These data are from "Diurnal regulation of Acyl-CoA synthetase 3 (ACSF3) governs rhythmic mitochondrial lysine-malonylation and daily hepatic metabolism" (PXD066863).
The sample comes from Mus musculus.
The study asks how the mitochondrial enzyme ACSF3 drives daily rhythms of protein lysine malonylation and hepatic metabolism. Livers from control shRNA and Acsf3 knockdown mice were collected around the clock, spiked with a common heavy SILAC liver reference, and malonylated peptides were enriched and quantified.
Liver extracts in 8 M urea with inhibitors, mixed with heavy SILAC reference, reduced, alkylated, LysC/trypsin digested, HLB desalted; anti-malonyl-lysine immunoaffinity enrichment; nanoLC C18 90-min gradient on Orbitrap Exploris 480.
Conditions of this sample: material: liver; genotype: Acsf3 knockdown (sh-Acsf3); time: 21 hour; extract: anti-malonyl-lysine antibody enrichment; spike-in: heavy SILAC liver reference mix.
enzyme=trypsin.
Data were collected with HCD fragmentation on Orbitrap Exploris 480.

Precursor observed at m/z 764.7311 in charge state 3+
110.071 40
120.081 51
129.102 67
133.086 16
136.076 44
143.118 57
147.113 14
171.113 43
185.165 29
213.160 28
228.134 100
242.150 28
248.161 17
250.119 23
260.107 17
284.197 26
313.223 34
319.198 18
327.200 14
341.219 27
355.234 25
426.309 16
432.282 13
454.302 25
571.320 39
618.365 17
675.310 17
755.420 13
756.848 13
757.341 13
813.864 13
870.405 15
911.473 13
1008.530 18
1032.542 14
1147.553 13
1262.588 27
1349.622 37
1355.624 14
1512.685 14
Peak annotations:
* 147.113 = y1
* 248.161 = y2
* 319.198 = y3
* 432.282 = y4
* 618.365 = y5
* 755.420 = y6
* 1147.553 = y9
* 1262.588 = y10
* 1349.622 = y11
* 675.310 = y11++
* 1512.685 = y12
* 756.848 = y12++
* 813.864 = y13++
* 870.405 = y14++
* 171.113 = b2
* 228.134 = b3
* 341.219 = b4
* 454.302 = b5
* 129.102 = y1-H2O
* 143.118 = a2
* 313.223 = a4
* 426.309 = a5
* 185.165 = int(LV-CO)
* 213.160 = int(LV)
* 242.150 = int(AGL)
* 284.197 = int(GLL)
* 355.234 = int(AGLL)
* 110.071 = Imm-H
* 136.076 = Imm-Y
Plausible peptides:
1. VAGLLVLNYSN[Deamidated]DYNHWLATK: 0.98
Mods: deamidation on N11
Calculated mass: 2291.1586 Da
Protein: Carbamoyl-phosphate synthase [ammonia], mitochondrial (Cps1, Q8C196)
Organism: Mus musculus